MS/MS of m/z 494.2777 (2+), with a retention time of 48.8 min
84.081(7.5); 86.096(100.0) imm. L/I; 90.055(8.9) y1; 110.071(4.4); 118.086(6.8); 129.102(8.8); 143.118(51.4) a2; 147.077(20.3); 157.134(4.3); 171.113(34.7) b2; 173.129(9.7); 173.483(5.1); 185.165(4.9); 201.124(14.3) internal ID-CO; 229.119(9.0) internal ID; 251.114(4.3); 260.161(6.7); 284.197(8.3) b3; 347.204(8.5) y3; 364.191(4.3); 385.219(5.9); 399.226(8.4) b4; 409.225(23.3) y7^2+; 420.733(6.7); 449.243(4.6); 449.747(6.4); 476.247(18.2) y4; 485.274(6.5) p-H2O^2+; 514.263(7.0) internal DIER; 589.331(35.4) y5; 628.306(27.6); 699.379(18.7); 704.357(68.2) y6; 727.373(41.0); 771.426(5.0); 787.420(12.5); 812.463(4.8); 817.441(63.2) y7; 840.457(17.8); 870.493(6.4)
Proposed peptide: AVIDIERTA
ID confidence: firm, 99%
Modifications: none
Elemental formula: C42H74N12O15
Calculated monoisotopic mass: 986.5397 Da
Intensity explained: 66%
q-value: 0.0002
From protein: Fibroblast growth factor receptor substrate 2 (FRS2, Q8WU20)
Protein positions: 472-480
Protein's organism: Homo sapiens
Observed mass: 986.541 Da

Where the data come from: Derived from Homo sapiens. Sample details: run type: fraction series; strain: SK-N-MC expressing HLA-A*02:01; material: cells; health: Ewing sarcoma; treatment: interferon gamma; dose: 100 IU/mL; time: 24 h; extract: HLA class I peptides (bb7.2 immunoprecipitation); fraction: 5. Note that the peptides were measured with no protease digestion. MS/MS on Orbitrap Fusion, fragmentation by HCD.